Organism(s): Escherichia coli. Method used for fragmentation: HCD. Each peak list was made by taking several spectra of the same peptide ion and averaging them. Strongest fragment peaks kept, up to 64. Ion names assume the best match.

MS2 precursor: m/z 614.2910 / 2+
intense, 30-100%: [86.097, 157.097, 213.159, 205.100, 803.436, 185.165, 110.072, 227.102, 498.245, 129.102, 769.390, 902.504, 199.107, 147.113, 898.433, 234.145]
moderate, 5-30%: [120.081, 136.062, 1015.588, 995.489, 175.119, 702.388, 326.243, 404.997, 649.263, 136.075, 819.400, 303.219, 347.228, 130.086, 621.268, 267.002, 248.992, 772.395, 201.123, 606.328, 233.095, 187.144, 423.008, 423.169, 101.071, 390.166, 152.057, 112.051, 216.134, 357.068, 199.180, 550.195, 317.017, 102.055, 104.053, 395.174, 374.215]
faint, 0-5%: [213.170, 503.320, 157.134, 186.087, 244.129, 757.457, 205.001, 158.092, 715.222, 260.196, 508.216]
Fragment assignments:
- 86.097: imm(L/I)
- 102.055: imm(E)
- 104.053: imm(M)
- 129.102: y1-H2O+
- 130.086: y1-NH3+
- 136.075: imm(Y)
- 147.113: y1+
- 205.100: a2+
- 216.134: y2-H2O+
- 233.095: b2+
- 234.145: y2+
- 347.228: y3+
- 390.166: PEY internal
- 423.169: YCGV internal
- 498.245: y9++
- 503.320: y5+
- 550.195: PEYCG internal
- 606.328: y6+
- 649.263: PEYCGV internal
- 769.390: y7+
- 898.433: y8+
- 995.489: y9+
Peptide: TMPEYCGVISK (0.99)
Elemental formula: C53H86N12O17S2; Calculated mass: 1226.5675 Da; Explained intensity: 39%; Bond coverage: 8 of 10; Order not shown by the fragments: T1-M2, G7-V8